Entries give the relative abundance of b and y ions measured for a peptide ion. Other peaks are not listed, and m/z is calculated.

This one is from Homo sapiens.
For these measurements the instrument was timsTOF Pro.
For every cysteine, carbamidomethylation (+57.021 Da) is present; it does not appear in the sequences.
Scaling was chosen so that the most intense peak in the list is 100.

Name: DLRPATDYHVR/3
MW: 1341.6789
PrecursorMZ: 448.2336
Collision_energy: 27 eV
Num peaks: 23
206.127 62 y3++
229.118 19 b2
274.187 88 y2
287.658 51 y4++
345.172 28 y5++
385.219 24 b3
395.696 25 y6++
411.246 100 y3
431.214 33 y7++
479.741 15 y8++
482.272 36 b4
535.257 20 b9++
553.309 46 b5
557.791 33 y9++
574.310 58 y4
584.791 46 b10++
614.333 54 y10++
654.357 48 b6
689.337 65 y5
769.384 68 b7
790.384 14 y6
861.421 23 y7
932.447 20 b8

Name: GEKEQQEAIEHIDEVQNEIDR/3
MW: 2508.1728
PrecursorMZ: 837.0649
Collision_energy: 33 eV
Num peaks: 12
437.225 29 y7++
640.299 39 b11++
696.841 90 b12++
774.374 36 y6
840.913 96 y14++
868.410 71 b15++
873.442 60 y7
900.406 27 b8
932.440 64 b16++
1033.493 100 y17++
1098.014 14 y18++
1117.512 31 y9

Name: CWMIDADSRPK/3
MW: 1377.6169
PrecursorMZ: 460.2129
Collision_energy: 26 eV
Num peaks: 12
347.117 39 b2
394.698 36 y7++
400.267 19 y3
451.241 66 y8++
478.158 76 b3
487.299 70 y4
591.242 21 b4
602.326 100 y5
673.363 60 y6
788.390 84 y7
901.474 62 y8
1032.514 8 y9

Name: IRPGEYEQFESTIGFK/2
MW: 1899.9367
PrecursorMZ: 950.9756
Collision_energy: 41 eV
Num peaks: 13
270.192 58 b2
294.181 55 y2
351.203 100 y3
464.287 48 y4
553.309 49 b5
565.334 23 y5
652.366 11 y6
716.373 22 b6
845.415 30 b7
928.477 26 y8
973.474 49 b8
1249.585 11 b10
1336.617 12 b11

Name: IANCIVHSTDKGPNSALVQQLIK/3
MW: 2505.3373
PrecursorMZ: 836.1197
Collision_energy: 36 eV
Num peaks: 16
299.171 74 b3
605.861 58 y11++
620.311 88 b11++
629.398 46 y5
697.348 100 b13++
698.420 79 y13++
808.413 79 b7
833.404 17 b16++
849.973 54 y16++
918.502 86 y17++
968.037 31 y18++
1067.539 86 b20++
1113.663 14 y10
1124.081 60 b21++
1161.615 61 y21++
1197.134 82 y22++

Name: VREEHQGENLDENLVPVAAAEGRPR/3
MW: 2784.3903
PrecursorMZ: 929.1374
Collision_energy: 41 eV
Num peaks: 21
307.672 86 y5++
390.193 100 b6++
512.288 47 y10++
514.262 43 b4
561.823 34 y11++
596.789 75 b10++
614.337 57 y5
618.365 44 y12++
651.321 78 b5
739.907 55 y14++
756.411 12 y7
775.845 47 b13++
827.448 51 y8
832.387 44 b14++
881.921 12 b15++
926.517 28 y9
930.448 82 b16++
975.506 86 y18++
1004.016 44 y19++
1023.569 44 y10
1068.046 11 y20++

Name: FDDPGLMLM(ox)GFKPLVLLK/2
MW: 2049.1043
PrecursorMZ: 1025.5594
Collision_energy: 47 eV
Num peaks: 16
260.197 59 y2
373.281 36 y3
378.130 40 b3
475.182 42 b4
532.204 67 b5
645.288 45 b6
682.486 100 y6
776.328 18 b7
810.581 35 y7
889.412 52 b8
1014.671 11 y9
1036.448 30 b9
1161.706 8 y10
1240.538 46 b11
1274.791 41 y11
1405.831 26 y12

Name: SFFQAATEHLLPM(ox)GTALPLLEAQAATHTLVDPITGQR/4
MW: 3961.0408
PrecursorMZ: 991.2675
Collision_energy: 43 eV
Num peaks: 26
360.199 17 y3
382.176 57 b3
510.233 65 b9++
510.235 39 b4
581.272 49 b5
623.317 61 b11++
671.383 95 y6
773.872 14 b14++
786.410 36 y7
804.429 30 y15++
824.395 100 b15++
885.479 13 y8
904.469 27 y17++
961.010 31 y18++
1017.553 26 y19++
1021.524 53 b19++
1066.079 39 y20++
1122.621 48 y21++
1132.542 14 b10
1158.140 78 y22++
1208.663 35 y23++
1237.174 30 y24++
1245.626 73 b11
1277.654 29 b24++
1310.692 39 y25++
1359.218 74 y26++

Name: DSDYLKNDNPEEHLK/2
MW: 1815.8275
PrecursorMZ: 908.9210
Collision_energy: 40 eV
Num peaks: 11
318.093 50 b3
481.157 56 b4
526.298 12 y4
594.241 61 b5
752.394 62 y6
836.378 79 b7
866.437 27 y7
951.405 65 b8
981.464 100 y8
1095.506 29 y9
1223.601 12 y10

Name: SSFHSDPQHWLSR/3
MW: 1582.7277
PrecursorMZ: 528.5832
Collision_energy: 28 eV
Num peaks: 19
262.151 66 y2
349.690 46 y5++
375.235 69 y3
459.199 9 b4
462.246 43 y7++
512.218 52 b9++
546.231 33 b5
561.314 75 y4
563.275 46 y9++
605.257 42 b10++
631.805 73 y10++
661.258 42 b6
698.373 100 y5
705.339 41 y11++
758.310 20 b7
826.432 23 y6
886.369 18 b8
923.485 16 y7
1125.544 27 y9

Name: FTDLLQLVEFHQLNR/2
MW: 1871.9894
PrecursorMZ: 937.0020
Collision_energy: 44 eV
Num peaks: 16
364.150 55 b3
402.246 28 y3
477.234 47 b4
530.305 96 y4
590.318 37 b5
667.363 36 y5
718.377 27 b6
814.432 8 y6
831.461 36 b7
930.529 24 b8
943.474 100 y7
1042.543 74 y8
1059.572 18 b9
1155.627 31 y9
1283.686 20 y10
1396.770 18 y11

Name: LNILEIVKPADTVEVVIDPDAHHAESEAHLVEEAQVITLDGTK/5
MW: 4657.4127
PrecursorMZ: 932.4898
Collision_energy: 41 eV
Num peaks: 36
228.134 100 b2
305.182 6 y3
341.218 23 b3
420.209 20 y4
454.302 31 b4
533.293 19 y5
583.345 52 b5
603.858 40 b11++
634.341 38 y6
654.382 26 b12++
696.429 15 b6
701.875 8 y13++
703.916 45 b13++
747.425 46 y7
758.417 16 y14++
768.438 28 b14++
795.497 43 b7
826.946 31 y15++
846.493 30 y8
862.465 34 y16++
923.592 27 b8
970.502 6 y18++
974.552 14 y9
1045.589 18 y10
1087.601 21 b20++
1123.120 25 b21++
1139.072 32 y21++
1174.631 46 y11
1207.601 15 y22++
1300.633 39 y24++
1303.674 15 y12
1307.757 14 b12
1349.159 25 y25++
1402.742 37 y13
1406.673 31 y26++
1406.825 25 b13